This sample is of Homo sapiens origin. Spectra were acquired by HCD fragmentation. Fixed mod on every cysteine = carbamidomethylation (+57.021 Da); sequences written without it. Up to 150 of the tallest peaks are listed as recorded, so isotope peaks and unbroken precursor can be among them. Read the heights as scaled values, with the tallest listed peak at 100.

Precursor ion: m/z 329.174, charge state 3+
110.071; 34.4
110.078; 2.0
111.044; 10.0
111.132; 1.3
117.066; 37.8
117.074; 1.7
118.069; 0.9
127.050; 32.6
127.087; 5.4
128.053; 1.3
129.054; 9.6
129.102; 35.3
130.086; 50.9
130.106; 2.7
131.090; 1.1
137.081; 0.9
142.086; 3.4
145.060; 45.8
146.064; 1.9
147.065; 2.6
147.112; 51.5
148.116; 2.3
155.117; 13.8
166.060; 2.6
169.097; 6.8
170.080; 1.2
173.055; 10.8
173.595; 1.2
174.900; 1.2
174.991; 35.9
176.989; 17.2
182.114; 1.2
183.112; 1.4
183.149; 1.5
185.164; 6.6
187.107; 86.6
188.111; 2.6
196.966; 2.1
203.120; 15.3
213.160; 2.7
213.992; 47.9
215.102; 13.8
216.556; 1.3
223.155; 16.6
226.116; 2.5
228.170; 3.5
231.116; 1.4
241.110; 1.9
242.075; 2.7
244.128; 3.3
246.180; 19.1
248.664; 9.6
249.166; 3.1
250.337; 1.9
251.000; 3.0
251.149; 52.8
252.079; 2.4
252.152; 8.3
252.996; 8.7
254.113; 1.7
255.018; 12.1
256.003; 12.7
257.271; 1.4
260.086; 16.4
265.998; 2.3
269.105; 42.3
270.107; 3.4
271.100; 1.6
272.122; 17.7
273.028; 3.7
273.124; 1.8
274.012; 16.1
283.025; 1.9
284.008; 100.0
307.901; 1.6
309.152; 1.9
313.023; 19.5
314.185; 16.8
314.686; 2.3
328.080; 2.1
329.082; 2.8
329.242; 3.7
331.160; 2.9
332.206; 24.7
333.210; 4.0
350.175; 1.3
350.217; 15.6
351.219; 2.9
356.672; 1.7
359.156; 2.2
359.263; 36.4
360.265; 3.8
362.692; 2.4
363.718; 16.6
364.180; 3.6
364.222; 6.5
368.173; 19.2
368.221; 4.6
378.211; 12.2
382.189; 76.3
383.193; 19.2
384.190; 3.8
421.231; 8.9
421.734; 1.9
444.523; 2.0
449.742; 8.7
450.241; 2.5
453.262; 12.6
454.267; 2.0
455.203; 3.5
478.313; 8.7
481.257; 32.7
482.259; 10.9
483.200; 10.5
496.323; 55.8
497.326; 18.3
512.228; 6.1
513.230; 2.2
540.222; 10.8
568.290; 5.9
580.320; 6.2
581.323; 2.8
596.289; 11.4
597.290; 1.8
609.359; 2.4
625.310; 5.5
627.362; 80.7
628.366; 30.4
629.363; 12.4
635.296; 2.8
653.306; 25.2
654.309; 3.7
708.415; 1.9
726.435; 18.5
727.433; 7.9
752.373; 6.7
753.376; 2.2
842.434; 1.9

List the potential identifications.
1. SGDVMHLVK (99%)

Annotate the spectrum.
110.071 -> imm. H; 117.066 -> a2; 118.069 -> a2 13C; 127.050 -> b2-H2O; 128.053 -> b2-H2O 13C; 129.102 -> y1-H2O; 130.086 -> y1-NH3; 130.106 -> y1-H2O 13C; 131.090 -> y1-NH3 13C; 145.060 -> b2; 146.064 -> b2 13C; 147.112 -> y1; 148.116 -> y1 13C; 228.170 -> y2-H2O; 242.075 -> b3-H2O; 246.180 -> y2; 248.664 -> y4^2; 249.166 -> y4^2 13C; 260.086 -> b3; 272.122 -> GDV internal; 273.124 -> GDV internal 13C; 314.185 -> y5^2; 314.686 -> y5^2 13C; 331.160 -> a4; 350.217 -> HLV internal; 351.219 -> HLV internal 13C; 359.156 -> b4; 359.263 -> y3; 360.265 -> y3 13C; 363.718 -> y6^2; 364.222 -> y6^2 13C; 368.173 -> VMH internal; 382.189 -> MHL internal; 383.193 -> MHL internal 13C; 421.231 -> y7^2; 421.734 -> y7^2 13C; 449.742 -> y8^2; 450.241 -> y8^2 13C; 478.313 -> y4-H2O; 481.257 -> VMHL internal; 482.259 -> VMHL internal 13C; 483.200 -> DVMH internal; 496.323 -> y4; 497.326 -> y4 13C; 627.362 -> y5; 628.366 -> y5 13C; 726.435 -> y6; 727.433 -> y6 13C

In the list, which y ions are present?
y1, y2, y3, y4, y5, y6, y7 and y8.